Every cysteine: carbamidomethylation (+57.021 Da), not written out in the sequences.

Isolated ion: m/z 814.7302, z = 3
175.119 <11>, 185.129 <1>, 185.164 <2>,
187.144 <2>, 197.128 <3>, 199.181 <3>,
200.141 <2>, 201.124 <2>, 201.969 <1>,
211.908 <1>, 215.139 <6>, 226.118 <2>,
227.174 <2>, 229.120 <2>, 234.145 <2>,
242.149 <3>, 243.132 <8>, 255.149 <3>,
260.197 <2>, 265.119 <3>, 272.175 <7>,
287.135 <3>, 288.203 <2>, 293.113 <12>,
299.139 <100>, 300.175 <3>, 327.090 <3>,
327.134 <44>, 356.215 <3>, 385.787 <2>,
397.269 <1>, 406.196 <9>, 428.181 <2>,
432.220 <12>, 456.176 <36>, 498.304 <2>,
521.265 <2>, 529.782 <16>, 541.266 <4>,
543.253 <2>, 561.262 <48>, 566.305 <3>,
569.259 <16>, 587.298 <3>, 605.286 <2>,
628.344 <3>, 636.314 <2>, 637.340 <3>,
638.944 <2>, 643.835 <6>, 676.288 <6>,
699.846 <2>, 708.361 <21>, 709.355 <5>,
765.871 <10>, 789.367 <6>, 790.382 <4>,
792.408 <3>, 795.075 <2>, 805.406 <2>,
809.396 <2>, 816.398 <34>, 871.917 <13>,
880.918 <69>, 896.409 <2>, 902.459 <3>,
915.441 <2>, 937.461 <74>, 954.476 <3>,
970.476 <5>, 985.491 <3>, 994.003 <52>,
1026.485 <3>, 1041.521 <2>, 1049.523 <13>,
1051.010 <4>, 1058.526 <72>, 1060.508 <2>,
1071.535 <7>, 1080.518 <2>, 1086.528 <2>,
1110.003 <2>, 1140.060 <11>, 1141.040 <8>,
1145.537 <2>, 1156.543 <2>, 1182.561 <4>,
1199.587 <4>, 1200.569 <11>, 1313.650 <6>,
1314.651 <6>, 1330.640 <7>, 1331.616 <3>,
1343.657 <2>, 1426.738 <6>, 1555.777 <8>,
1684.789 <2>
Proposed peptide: YYELIETDELDRILDEGAER (confidence 0.99)
Modified residues: none; Elemental formula: C106H164N26O40; Precursor mass error: +3.7 ppm; Bonds covered: 17 of 19; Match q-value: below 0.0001; Organism: Bacillus atrophaeus; Precursor neutral mass: 2441.169 Da
Assigned peaks:
m/z 175.119: y1 +R
m/z 432.220: y4 +GAE
m/z 561.262: y5 +E
m/z 676.288: y6 +D
m/z 789.367: y7 +L
m/z 902.459: y8 +I
m/z 529.782: y9²⁺ +R
m/z 587.298: y10²⁺ +D
m/z 643.835: y11²⁺ +L
m/z 708.361: y12²⁺ +E
m/z 765.871: y13²⁺ +D
m/z 816.398: y14²⁺ +T
m/z 880.918: y15²⁺ +E
m/z 937.461: y16²⁺ +I
m/z 994.003: y17²⁺ +L
m/z 1058.526: y18²⁺ +E
m/z 1140.060: y19²⁺ +Y
m/z 327.134: b2 +YY
m/z 456.176: b3 +E
m/z 569.259: b4 +L
m/z 287.135: y2-NH3
m/z 543.253: y5-H2O
m/z 1041.521: y9-NH3
m/z 521.265: y9-NH3²⁺
m/z 699.846: y12-NH3²⁺
m/z 871.917: y15-H2O²⁺
m/z 985.491: y17-NH3²⁺
m/z 1049.523: y18-H2O²⁺
m/z 299.139: a2
m/z 428.181: a3
m/z 541.266: a4
m/z 199.181: int LI-CO
m/z 201.124: int LD-CO
m/z 215.139: int EL-CO
m/z 227.174: int LI
m/z 229.120: int LD
m/z 243.132: int EL
m/z 265.119: int YE-CO
m/z 293.113: int YE
m/z 356.215: int ELI
m/z 406.196: int YEL
m/z 498.304: int LDRI

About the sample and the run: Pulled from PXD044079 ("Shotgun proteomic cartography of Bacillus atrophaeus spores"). The material is from Bacillus atrophaeus ATCC 9372. Conditions of this sample: strain: ATCC 9372; material: spores; extract: SDS-PAGE single band, trypsin digest. The digest was prepared with trypsin. MS used: Q Exactive HF.